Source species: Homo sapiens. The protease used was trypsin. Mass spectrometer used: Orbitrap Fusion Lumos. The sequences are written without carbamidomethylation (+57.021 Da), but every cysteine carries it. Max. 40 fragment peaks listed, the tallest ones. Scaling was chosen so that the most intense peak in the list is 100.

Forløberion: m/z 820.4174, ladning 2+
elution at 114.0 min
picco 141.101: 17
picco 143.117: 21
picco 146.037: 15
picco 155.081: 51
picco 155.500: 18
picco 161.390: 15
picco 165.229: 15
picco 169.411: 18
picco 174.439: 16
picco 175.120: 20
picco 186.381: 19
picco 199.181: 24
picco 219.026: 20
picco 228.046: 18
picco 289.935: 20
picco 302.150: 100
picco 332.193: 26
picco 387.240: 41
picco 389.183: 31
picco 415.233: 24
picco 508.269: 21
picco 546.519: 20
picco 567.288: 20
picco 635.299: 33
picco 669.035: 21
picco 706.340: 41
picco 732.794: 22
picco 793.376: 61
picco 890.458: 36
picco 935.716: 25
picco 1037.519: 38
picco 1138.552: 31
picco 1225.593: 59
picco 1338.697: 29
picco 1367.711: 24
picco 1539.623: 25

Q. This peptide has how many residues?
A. 16 residues long.

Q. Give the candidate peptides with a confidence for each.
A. {"PGFLSTFALATDQGSK": 0.99}

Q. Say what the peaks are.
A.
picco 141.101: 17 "unassigned"
picco 143.117: 21 "unassigned"
picco 146.037: 15 "unassigned"
picco 155.081: 51 "b(2)"
picco 155.500: 18 "unassigned"
picco 161.390: 15 "unassigned"
picco 165.229: 15 "unassigned"
picco 169.411: 18 "unassigned"
picco 174.439: 16 "unassigned"
picco 175.120: 20 "unassigned"
picco 186.381: 19 "unassigned"
picco 199.181: 24 "unassigned"
picco 219.026: 20 "unassigned"
picco 228.046: 18 "unassigned"
picco 289.935: 20 "unassigned"
picco 302.150: 100 "b(3)"
picco 332.193: 26 "unassigned"
picco 387.240: 41 "a(4)"
picco 389.183: 31 "unassigned"
picco 415.233: 24 "b(4)"
picco 508.269: 21 "unassigned"
picco 546.519: 20 "unassigned"
picco 567.288: 20 "unassigned"
picco 635.299: 33 "y(6)"
picco 669.035: 21 "unassigned"
picco 706.340: 41 "y(7)"
picco 732.794: 22 "unassigned"
picco 793.376: 61 "unassigned"
picco 890.458: 36 "y(9)"
picco 935.716: 25 "unassigned"
picco 1037.519: 38 "y(10)"
picco 1138.552: 31 "y(11)"
picco 1225.593: 59 "y(12)"
picco 1338.697: 29 "y(13)"
picco 1367.711: 24 "unassigned"
picco 1539.623: 25 "unassigned"